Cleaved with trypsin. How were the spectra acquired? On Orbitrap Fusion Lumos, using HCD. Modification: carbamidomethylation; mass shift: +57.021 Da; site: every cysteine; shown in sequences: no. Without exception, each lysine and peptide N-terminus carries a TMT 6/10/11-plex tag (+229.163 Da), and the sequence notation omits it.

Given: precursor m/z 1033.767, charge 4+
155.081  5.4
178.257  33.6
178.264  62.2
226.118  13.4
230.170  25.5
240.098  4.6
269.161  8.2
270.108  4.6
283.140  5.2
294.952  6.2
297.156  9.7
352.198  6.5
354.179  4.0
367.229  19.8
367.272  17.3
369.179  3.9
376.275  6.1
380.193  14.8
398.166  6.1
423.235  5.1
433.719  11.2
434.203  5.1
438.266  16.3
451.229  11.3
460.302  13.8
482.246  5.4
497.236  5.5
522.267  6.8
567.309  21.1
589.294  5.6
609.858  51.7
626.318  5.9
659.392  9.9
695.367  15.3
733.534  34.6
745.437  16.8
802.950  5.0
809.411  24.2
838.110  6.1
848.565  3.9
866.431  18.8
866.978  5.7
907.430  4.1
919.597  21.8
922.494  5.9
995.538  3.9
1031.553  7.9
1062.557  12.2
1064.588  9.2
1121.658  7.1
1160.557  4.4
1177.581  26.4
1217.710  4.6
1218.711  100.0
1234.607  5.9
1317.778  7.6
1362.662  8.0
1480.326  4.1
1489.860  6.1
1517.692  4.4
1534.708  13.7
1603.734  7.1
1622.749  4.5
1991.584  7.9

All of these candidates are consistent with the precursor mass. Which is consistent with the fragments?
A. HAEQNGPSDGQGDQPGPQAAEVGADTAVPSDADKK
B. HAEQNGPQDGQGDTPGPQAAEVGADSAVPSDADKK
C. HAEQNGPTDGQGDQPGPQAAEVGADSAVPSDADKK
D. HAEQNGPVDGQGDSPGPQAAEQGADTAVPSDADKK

Choice D (HAEQNGPVDGQGDSPGPQAAEQGADTAVPSDADKK). The counts of b and y ions that match are 23 for A, 19 for B, 19 for C and 30 for D.

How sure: high, 99%
Fragment annotation: 376.275: y1, 733.534: y2, 367.272: y2++, 848.565: y3, 919.597: y4, 460.302: y4++, 1121.658: y6, 1218.711: y7, 609.858: y7++, 1317.778: y8, 659.392: y8++, 1489.860: y10, 745.437: y10++, 802.950: y11++, 866.978: y13++, 995.538: y15++, 367.229: b1, 438.266: b2, 567.309: b3, 695.367: b4, 809.411: b5, 866.431: b6, 433.719: b6++, 482.246: b7++, 1062.557: b8, 1177.581: b9, 589.294: b9++, 1234.607: b10, 1362.662: b11, 1534.708: b13, 922.494: y14-NH3++, 1160.557: b9-NH3, 1517.692: b13-NH3, 1603.734: b14-H2O, 155.081: internal-GP, 226.118: internal-PQ, 283.140: internal-GPQ, 297.156: internal-PQA, 354.179: internal-GPQA, 369.179: internal-GPVD, 380.193: internal-PGPQ, 451.229: internal-PGPQA, 497.236: internal-PVDGQ, 522.267: internal-PGPQAA, 230.170: whole tag